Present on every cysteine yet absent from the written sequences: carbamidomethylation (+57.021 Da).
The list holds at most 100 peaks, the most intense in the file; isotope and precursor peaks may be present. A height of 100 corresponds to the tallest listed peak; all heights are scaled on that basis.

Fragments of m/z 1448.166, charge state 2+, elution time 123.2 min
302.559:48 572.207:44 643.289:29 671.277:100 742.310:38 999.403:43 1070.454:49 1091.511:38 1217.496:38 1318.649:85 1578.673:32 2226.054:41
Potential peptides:
1. GDFDHVAEQAFFNVGGISDVEEQWAK (prob. 90%)
Chemical formula: C130H183N33O43
Calculated monoisotopic mass: 2894.3148 Da
Explained intensity: 74%
Bond coverage: 8 of 25
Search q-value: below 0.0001
Observed mass: 2894.317 Da
Stretches of unproven order: G1-H5, E8-Q9, F12-V14, G15-I17, S18-K26
Matched peaks: 1091.511 (y9) | 1318.649 (y12 +GGI) | 572.207 (b5) | 671.277 (b6 +V) | 742.310 (b7 +A) | 999.403 (b9 +EQ) | 1070.454 (b10 +A) | 1217.496 (b11 +F)

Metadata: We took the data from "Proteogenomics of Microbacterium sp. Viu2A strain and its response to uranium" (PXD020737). The sample under study is from Microbacterium sp. Sample conditions: strain: Viu2A. Enzymatic digestion was performed using trypsin. The data come from Q Exactive HF.